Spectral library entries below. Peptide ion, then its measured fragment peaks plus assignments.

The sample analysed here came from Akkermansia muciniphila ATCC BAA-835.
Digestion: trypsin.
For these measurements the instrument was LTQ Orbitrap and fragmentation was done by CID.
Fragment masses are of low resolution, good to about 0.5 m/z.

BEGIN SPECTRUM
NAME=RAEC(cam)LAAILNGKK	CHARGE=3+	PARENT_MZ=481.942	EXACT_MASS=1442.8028
157.1 9.7
175.1 25.1
210.8 37.1
212.4 19.4
213.1 7.0
221.9 16.0
239.0 12.8
254.0 27.1
255.2 100.0
261.2 7.8
270.6 17.3
272.1 88.8 = y8^3+
279.0 8.0
283.2 7.1
297.2 16.2
313.9 8.6
332.2 17.4 = y3
352.6 16.5
367.1 25.5
372.2 10.7 = y7^2+
372.9 13.0
375.9 24.9
385.4 7.5
386.7 21.4 = b7^2+
393.0 13.1
396.0 16.1
410.1 12.3
411.1 13.0
420.5 8.3
430.3 7.1 = y12^3+
435.4 16.2
436.5 25.0
443.5 10.4 = b8^2+
446.5 21.3
447.5 8.8
448.5 8.5
453.1 15.0
454.2 16.7
458.7 12.0
463.3 9.6
464.3 37.8 = y9^2+
465.4 94.6
501.1 9.3
508.3 14.6
519.4 6.6
525.0 9.2
541.5 30.0 = y5-H2O
542.4 10.8 = y5-H2O isotope
559.2 66.6 = y5
559.8 11.8
601.2 7.0
605.1 18.4
630.4 59.4 = b5
657.2 25.6
673.0 23.9
701.3 18.7 = b6
735.8 9.6
738.4 7.7
751.2 19.9
753.6 18.9
771.9 36.0
787.4 16.2
819.4 22.1
1166.3 7.8
END SPECTRUM
Confidence in the match: 99%

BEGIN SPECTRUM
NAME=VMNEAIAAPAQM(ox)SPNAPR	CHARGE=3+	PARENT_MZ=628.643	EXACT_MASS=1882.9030
272.3 14.0 = y2
321.1 4.6
339.0 9.7
361.2 7.8
385.8 7.6
397.6 4.7
415.0 5.9
447.3 8.2
513.1 8.3
531.4 7.1
534.0 10.8
542.8 50.8 = y10^2+
543.5 21.9
545.1 4.5 = b5
548.7 6.8 = b11^2+
563.8 5.3
566.1 7.7
569.1 22.9
571.4 5.5
578.2 40.4 = y11^2+
582.1 8.7
586.9 14.2
588.6 5.5
592.4 9.1
604.8 16.6
605.8 12.7
607.0 8.1
610.3 23.3
611.1 15.5
613.7 100.0 = y12^2+
616.6 17.5
618.8 17.3
619.7 12.8
641.2 23.0 = y6 or b6-NH3
654.8 4.8
658.2 20.5 = b6
679.7 6.6
696.7 6.3
705.8 9.5
712.2 14.0
718.3 4.5
729.4 27.5 = b7
758.8 7.3
759.5 4.8
770.7 9.2 = y15^2+
782.9 30.8
788.3 11.1 = y7
799.5 5.3
800.2 41.1 = b8
802.1 6.8
806.9 12.5 = b16^2+
813.3 4.8
827.3 11.6 = y16^2+
859.3 9.1
895.2 5.1
916.5 17.7 = y8
917.5 9.4 = y8 isotope
939.4 4.9
1027.4 18.7
1029.1 4.2
1045.4 21.8
1046.4 21.7
1080.3 5.7
1084.3 12.5
END SPECTRUM
Confidence in the match: 99%

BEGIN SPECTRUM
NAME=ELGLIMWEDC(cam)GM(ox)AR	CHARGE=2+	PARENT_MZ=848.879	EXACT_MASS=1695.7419
279.0 4.1
393.3 4.7
450.0 6.5 = y4
474.6 5.0
507.8 19.4
526.2 14.9 = b5
598.3 3.6
609.9 3.9 = y5
610.6 4.4
639.2 17.7 = b6-H2O
657.2 18.4 = b6
662.2 4.9
702.2 5.9
709.1 6.3
710.1 8.9
719.6 5.9
720.8 4.7
725.3 24.3 = y6
727.6 7.4
728.3 3.7
769.2 4.0
777.3 4.0
784.0 8.9 = y13^2+
785.3 8.7
788.3 7.4
790.5 15.7
795.8 4.6
800.4 4.0
804.0 5.1
807.2 3.8
812.5 4.4
813.2 9.2
814.4 6.8
816.7 8.2
818.7 5.8
820.1 7.6
821.7 3.9
824.6 6.3
830.3 15.9
831.4 22.8
836.4 6.7
837.0 4.9
839.6 4.4
890.3 5.5
899.9 6.9
927.2 6.3
964.9 7.3
972.1 5.5
990.2 3.6
995.4 4.4
996.5 5.0
1006.0 5.8
1040.2 100.0 = y8
1171.4 93.4 = y9
1175.7 4.3
1219.5 4.4
1245.6 3.6
1247.1 5.8
1284.3 28.4 = y10
1285.2 4.8 = y10 isotope
1320.5 5.5
1411.3 6.5
1451.4 14.1 = b12
1522.3 7.0
END SPECTRUM
Confidence in the match: 99%

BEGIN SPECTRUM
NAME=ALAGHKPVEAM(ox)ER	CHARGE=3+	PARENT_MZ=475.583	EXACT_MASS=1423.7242
156.8 14.1
184.7 13.1
350.7 3.4
371.7 4.2
390.6 7.9
414.3 90.6 = y11^3+
424.1 4.0 = y7^2+
425.2 3.9
429.2 3.8
439.6 3.2
448.9 3.1
451.2 3.7 = y3
452.1 26.3 = b9^2+ or y12^3+
453.0 4.8
454.2 48.9
455.2 12.2
456.2 4.2
457.2 3.5
458.3 6.6
460.3 7.3
462.3 4.1
463.0 5.2
466.3 20.2
467.4 12.0
468.3 4.2
487.6 4.0
488.5 9.6 = y8^2+
490.5 3.2
492.5 4.5
493.9 2.8
521.2 2.8
522.4 11.6 = y4
525.6 6.7
538.0 3.0
542.5 2.9
547.0 6.3
553.3 8.8
556.3 5.3
557.1 4.9
560.4 7.5
561.5 3.9
565.6 3.7
569.2 4.5
572.4 4.0
581.6 7.2
585.3 37.4 = y10^2+
586.2 6.5
588.8 11.1
590.0 11.0
591.2 6.1
596.4 5.3
611.9 4.9
620.8 100.0 = y11^2+
621.5 82.5
622.8 3.7
626.7 2.8
633.2 3.6 = y5-H2O
651.1 17.1 = y5
652.0 3.9 = y5 isotope
677.3 5.1 = y12^2+
719.4 2.8
783.4 5.9
847.4 27.5 = y7
848.2 6.9 = y7 isotope
END SPECTRUM
Confidence in the match: 99%

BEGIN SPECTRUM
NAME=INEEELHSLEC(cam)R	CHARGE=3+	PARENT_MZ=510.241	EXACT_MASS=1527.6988
186.0 4.1
213.8 4.2
226.8 4.2
228.0 3.0
249.9 2.2
333.1 19.6 = y5^2+
334.3 4.0
357.1 4.0 = b3
394.9 2.4
400.8 3.9
456.4 6.8
457.8 15.1 = y7^2+
461.4 2.6
464.1 4.6 = y3
465.3 2.2
468.1 3.6
471.3 2.9
472.4 4.6
473.3 5.1
482.5 3.6
488.7 3.0
492.3 6.8
495.0 4.2
498.3 9.3
499.6 2.9
500.8 21.3
501.6 18.2
521.2 4.5
522.2 6.4 = y8^2+
568.4 3.2
577.9 5.6
587.0 14.8 = y9^2+
598.0 3.8
607.3 9.6
608.1 100.0
609.1 6.5
609.8 2.5
618.2 6.7
640.9 3.1
642.1 13.0
644.2 2.8
649.9 17.7
650.5 24.5
651.2 71.6 = y10^2+
652.2 3.8
664.5 7.0
683.9 2.7
686.3 41.9
687.6 3.8
690.8 8.9
699.7 26.6 = y11-H2O^2+ or y11-NH3^2+
701.4 2.4
704.8 4.4
706.8 10.6
707.8 6.9
708.4 54.2 = y11^2+
709.1 2.3
713.7 3.4
740.3 5.1
758.4 3.2
787.0 3.0
801.2 2.9 = y6
817.3 3.0
944.6 2.7
END SPECTRUM
Confidence in the match: 99%